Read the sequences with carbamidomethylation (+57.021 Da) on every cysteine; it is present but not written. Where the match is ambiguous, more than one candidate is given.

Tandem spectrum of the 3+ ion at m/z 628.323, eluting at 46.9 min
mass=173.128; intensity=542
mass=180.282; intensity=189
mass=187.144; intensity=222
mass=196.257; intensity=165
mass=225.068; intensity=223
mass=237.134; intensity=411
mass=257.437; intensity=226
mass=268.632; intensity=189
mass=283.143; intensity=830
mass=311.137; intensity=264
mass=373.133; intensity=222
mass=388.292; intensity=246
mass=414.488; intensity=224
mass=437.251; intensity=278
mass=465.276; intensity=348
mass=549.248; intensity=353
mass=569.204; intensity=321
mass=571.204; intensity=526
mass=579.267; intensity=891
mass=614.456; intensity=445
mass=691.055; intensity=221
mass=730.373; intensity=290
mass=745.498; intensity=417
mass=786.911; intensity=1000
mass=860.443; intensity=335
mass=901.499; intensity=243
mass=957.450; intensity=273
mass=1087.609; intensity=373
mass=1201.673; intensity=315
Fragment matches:
y8+	901.499
y10+ +SV	1087.609
y15++	786.911
y16++ +F	860.443
b2+ +YF	311.137
a2+	283.143
int GGEE	373.133
Possible identities:
  YFGGEELSVDEIKGAIR	0.90
PTMs: none
Theoretical neutral mass: 1881.9472 Da
Matched intensity: 31%
Cleavages seen: 4 of 16
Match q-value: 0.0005
Protein match: Elongation factor G (fusA, A4ZHU4)
Order taken from the database: G3-L7, S8-V9, D10-R17

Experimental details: The biological source of the sample is Mycolicibacterium smegmatis. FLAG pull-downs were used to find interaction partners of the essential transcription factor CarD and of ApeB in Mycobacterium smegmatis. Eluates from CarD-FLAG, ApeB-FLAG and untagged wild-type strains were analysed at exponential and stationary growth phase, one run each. Experimental condition: material: cells; genotype: CarD-FLAG; treatment: anhydrotetracycline induction; dose: 1 ng/mL anhydrotetracycline; time: stationary phase (24 h); medium: Middlebrook 7H9 with 0.2% glycerol and 0.05% Tween 80; extract: anti-FLAG immunoprecipitation eluate. Digestion protease: trypsin. MS instrument: Orbitrap Fusion Lumos | fragmentation: HCD.